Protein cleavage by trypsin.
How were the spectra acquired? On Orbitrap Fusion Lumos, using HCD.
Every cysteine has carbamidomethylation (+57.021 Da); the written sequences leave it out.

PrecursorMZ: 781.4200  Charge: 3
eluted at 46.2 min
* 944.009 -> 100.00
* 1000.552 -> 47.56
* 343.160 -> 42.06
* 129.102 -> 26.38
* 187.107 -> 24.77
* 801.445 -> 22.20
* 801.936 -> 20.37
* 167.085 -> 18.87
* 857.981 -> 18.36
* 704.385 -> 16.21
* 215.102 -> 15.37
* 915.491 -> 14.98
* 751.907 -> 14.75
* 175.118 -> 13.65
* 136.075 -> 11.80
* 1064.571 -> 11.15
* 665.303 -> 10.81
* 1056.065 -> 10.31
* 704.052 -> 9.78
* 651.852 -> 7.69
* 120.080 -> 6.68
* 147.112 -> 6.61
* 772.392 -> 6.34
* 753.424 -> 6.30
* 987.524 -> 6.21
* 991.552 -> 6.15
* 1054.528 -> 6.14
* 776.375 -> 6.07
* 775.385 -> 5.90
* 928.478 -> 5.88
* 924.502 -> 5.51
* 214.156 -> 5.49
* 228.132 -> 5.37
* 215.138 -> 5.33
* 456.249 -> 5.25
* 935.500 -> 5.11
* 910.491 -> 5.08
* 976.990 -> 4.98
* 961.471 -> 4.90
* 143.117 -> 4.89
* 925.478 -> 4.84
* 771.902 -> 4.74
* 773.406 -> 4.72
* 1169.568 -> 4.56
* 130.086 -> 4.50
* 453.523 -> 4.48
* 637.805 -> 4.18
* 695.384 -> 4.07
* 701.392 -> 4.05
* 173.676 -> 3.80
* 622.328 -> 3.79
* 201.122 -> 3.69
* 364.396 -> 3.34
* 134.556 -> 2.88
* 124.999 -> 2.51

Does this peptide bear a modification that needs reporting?
No, nothing to report.

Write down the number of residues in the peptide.
It contains 21 residues.

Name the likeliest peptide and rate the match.
DVQIGDIVTVGECRPLSKTVR, probability 0.99

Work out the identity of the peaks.
y1: 175.118
a2: 187.107
int VT: 201.122
b2: 215.102
int VQ: 228.132
b3: 343.160
b4: 456.249
y11 2+: 651.852
y12 2+: 701.392
y13 2+: 751.907
y14 2+: 801.445
y15 2+: 857.981
y16 2+: 915.491
y17-NH3 2+: 935.500
y17 2+: 944.009
y18-H2O 2+: 991.552
y18 2+: 1000.552
y19-NH3 2+: 1056.065
y19 2+: 1064.571